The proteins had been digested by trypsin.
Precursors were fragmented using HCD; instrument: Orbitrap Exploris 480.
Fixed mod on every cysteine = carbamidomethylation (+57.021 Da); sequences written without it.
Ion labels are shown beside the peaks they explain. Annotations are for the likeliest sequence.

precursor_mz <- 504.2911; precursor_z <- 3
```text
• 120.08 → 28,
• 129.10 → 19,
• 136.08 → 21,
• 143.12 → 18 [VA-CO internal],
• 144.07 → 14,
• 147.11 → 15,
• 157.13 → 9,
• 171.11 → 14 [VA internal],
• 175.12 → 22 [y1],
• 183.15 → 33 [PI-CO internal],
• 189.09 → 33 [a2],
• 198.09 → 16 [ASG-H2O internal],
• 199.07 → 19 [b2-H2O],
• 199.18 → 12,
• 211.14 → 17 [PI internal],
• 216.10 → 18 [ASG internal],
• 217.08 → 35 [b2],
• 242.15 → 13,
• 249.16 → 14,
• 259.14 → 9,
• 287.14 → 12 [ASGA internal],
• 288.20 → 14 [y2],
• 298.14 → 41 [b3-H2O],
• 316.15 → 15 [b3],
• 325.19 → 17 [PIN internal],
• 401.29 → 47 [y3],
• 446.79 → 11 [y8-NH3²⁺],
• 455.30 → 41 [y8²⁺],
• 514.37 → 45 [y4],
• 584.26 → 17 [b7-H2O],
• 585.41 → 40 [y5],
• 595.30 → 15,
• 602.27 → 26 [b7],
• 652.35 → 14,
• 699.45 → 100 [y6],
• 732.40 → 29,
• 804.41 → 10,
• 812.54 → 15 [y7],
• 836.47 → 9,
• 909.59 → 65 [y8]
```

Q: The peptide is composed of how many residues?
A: Peptide length = 15 residues.

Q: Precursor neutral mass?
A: The value is 1509.851 Da, the product of (m/z − 1.00728) and 3.

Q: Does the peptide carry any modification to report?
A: No modifications to list.

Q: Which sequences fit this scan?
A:
1. DTVASGAPINAILLR (confident)

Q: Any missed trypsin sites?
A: None were missed.

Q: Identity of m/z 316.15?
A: m/z 316.15 is b3: the first 3 residues (DTV), charge 1+.

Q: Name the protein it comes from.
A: UDP-glucose 4-epimerase (lnpD, A0A6N2SJ50, Bacteroides intestinalis), residues 174 to 188 (other genes whose proteins hold it: 3).